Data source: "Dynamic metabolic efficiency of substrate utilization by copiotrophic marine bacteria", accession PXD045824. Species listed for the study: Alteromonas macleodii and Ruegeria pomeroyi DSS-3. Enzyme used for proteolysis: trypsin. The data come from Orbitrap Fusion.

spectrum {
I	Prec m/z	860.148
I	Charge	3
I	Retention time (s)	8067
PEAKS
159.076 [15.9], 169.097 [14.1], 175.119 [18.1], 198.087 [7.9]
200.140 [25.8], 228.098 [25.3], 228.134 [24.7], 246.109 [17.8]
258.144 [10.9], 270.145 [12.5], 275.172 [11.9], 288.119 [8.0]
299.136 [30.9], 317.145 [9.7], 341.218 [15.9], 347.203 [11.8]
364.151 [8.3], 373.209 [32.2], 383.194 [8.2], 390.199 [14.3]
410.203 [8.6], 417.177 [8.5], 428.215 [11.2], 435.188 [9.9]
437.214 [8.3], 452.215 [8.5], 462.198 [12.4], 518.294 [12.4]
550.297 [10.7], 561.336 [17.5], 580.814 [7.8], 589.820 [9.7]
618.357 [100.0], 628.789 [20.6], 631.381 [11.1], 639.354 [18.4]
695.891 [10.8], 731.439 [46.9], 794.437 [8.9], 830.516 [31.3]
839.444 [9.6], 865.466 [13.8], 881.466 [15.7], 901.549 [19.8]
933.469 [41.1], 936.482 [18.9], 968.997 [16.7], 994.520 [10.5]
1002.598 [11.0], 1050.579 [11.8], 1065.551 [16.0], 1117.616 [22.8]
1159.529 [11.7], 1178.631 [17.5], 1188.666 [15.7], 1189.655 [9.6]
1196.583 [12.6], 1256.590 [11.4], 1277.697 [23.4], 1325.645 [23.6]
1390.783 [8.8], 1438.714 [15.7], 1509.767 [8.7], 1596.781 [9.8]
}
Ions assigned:
175.119,y1 +R
347.203,y3 +TA
561.336,y5 +TL
618.357,y6 +G
731.439,y7 +L
830.516,y8 +V
901.549,y9 +A
1002.598,y10 +T
1117.616,y11 +D
1188.666,y12 +A
228.134,b2 +NL
341.218,b3 +I
881.466,b8
1065.551,b10 +PS
1178.631,b11 +L
589.820,b11^2+
1277.697,b12 +V
639.354,b12^2+
1390.783,b13 +L
695.891,b13^2+
839.444,b16^2+ +ADT
580.814,b11-H2O^2+
200.140,a2
288.119,int. ADT
373.209,int. GTLT
Peptide candidates: {"NLIGAFHQPSLVLADTAVLGTLTAR": "99%"}
Elemental formula: C116H192N32O34 | Matched intensity: 50% | Bonds covered: 16 of 24 | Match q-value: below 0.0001 | Protein match: 3-dehydroquinate synthase (aroB, Q5LSX9) | Location: 154-178 | Protein's organism: Ruegeria pomeroyi | Measured neutral mass: 2577.422 Da
Another precursor seems to contribute: TGSAYYAPATSAIEMAEAYLKDQK (3+, m/z 860.41): b2 159.076, b3 246.109, y2 275.172, b4 317.145, y3 390.199, y4 518.294, y5 631.381, y6 794.437, y8 994.520, y11 1325.645, y13 1509.767